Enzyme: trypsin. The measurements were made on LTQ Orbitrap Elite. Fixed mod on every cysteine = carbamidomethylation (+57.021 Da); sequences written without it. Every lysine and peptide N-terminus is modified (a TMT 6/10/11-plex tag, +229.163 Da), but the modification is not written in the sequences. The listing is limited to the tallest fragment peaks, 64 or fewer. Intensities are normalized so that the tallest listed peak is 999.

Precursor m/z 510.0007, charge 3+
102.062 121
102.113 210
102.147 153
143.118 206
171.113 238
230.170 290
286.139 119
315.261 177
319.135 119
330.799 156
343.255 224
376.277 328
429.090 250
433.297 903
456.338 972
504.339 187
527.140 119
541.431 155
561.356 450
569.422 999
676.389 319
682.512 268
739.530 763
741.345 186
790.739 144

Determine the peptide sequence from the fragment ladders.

The neutral mass of the precursor (m/z 510.0007, 3+) is 1526.980 Da.

y ions: C-terminus first, starting mass water plus a proton (19.018):
y1 376.277: +357.259 = K(+229.16)
y2 433.297: +57.020 = G
y3 504.339: +71.042 = A
y4 561.356: +57.017 = G
y5 676.389: +115.033 = D
How far from the last y ion to MH+? 851.60 = a gap that this step does not resolve

We read the b series from the N-terminus, starting from a proton (1.007):
b1 343.255: +342.248 = L/I with the terminal +229.16
b2 456.338: +113.083 = L/I
b3 569.422: +113.084 = L/I
b4 682.512: +113.090 = L/I
b5 739.530: +57.018 = G

Joining the ladders at b 739.530 and y 676.389: 113.08 = L/I

ILILGLDGAGK is the matched peptide, and its calculated mass is 1526.980 Da. The ladders do not distinguish L from I.

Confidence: 99%
Explained peaks:
- 143.118: internal LG-CO
- 171.113: internal LG
- 230.170: tag ion
- 286.139: internal GLD
- 315.261: a1+
- 343.255: b1+
- 376.277: y1+
- 433.297: y2+
- 456.338: b2+
- 504.339: y3+
- 541.431: a3+
- 561.356: y4+
- 569.422: b3+
- 676.389: y5+
- 682.512: b4+
- 739.530: b5+